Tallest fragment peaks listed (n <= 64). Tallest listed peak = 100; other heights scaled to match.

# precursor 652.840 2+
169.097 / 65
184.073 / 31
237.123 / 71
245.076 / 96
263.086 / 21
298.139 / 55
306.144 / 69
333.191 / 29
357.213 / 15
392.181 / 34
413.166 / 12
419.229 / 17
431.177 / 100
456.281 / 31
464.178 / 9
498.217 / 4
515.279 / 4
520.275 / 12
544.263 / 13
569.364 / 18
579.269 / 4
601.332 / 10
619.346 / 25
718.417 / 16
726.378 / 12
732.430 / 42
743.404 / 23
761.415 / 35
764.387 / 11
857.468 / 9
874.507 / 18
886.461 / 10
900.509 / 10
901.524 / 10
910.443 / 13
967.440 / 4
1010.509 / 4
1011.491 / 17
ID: (carb)-VYLDKVLPAED
Confidence: highly likely
Other candidates: n/a
Modified residues: carbamylation on the N-terminus; Calculated monoisotopic mass: 1303.6660 Da; Share of listed intensity explained: 65%; Bond coverage: 5 of 10; Source protein: Apolipoprotein A-II (apoa2, A0A1S3N7Q2); Measured neutral mass: 1303.665 Da
Ions assigned: 263.086 y2 | 431.177 y4 | 544.263 y5 | 886.461 y8 | 306.144 b2 | 419.229 b3 | 761.415 b6 | 874.507 b7 | 245.076 y2-H2O | 413.166 y4-H2O | 743.404 b6-H2O | 857.468 b7-NH3 | 169.097 internal PA | 298.139 internal PAE | 357.213 internal LDK | 392.181 internal YLD | 456.281 internal LDKV | 520.275 internal YLDK

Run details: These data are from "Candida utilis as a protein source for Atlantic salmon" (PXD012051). The sample is from Salmo salar. Recorded for this sample: material: blood plasma. The digest was prepared with trypsin. Instrument used: Q Exactive.